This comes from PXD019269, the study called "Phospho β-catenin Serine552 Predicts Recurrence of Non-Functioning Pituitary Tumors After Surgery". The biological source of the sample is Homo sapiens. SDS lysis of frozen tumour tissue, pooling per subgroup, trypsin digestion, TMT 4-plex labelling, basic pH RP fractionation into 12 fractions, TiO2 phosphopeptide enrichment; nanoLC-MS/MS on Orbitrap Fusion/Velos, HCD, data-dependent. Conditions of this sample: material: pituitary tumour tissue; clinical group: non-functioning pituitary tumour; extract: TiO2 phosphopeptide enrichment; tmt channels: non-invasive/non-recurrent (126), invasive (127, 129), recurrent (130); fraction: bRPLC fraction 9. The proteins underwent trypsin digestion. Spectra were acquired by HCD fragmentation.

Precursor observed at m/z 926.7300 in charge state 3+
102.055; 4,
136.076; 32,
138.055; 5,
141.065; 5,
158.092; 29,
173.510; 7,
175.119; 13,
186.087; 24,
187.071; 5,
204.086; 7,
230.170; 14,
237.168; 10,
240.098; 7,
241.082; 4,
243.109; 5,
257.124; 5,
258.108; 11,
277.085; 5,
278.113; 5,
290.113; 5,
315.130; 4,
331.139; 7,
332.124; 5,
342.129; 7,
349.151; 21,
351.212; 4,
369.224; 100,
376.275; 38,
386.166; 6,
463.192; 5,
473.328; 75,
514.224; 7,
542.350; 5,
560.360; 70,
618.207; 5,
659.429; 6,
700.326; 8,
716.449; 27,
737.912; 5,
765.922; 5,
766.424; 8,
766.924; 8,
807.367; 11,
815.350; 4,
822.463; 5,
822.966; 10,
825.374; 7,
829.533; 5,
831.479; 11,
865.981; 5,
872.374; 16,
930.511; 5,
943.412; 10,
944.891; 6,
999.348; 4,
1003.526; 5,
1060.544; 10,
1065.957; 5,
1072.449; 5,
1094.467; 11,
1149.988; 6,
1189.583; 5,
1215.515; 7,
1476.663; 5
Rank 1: NAYNQGLEC[+57.0215]DHGDDEGGDDGVSPK[+229.1629], probability 99%
Modified residues: carbamidomethylation on C9 and a TMT 6/10/11-plex tag on K24 | Formula: C109[13C]4H169N32[15N]O47S | Calculated monoisotopic mass: 2777.1674 Da | Mass error: +0.3 ppm | Matched intensity: 60% | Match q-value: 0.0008 | From protein: Inositol 1,4,5-trisphosphate-gated calcium channel ITPR2 (ITPR2, Q14571) | Residues: 2079-2102 | Species: Homo sapiens | Stretches of unproven order: N1-A2, L7-E8, C9-D10, G12-D14, G17-D18
Assigned peaks:
| m/z | ion |
|---|---|
| 473.328 | y2 |
| 560.360 | y3 |
| 376.275 | y1 |
| 136.076 | immonium Y |
| 158.092 | a2 |
| 716.449 | y5 |
| 186.087 | b2 |
| 349.151 | b3 |
| 230.170 | tag ion |
| 831.479 | y6 |
| 1094.467 | y19(2+) |
| 807.367 | y14(2+) |
| 237.168 | y2(2+) |
| 1060.544 | y9 |
| 331.139 | b3-H2O |
| 1215.515 | y21(2+) |
| 1149.988 | y20-NH3(2+) |
| 944.891 | y16(2+) |
| 659.429 | y4 |
| 1065.957 | y18(2+) |
| 1189.583 | y10 |
| 1003.526 | y8 |
| 278.113 | internal YN |
| 243.109 | internal NQ |
| 187.071 | internal EG |
| 332.124 | b3-NH3 |
| 463.192 | b4 |
| 1476.663 | y13 |
| 542.350 | y3-H2O |
| 102.055 | immonium E |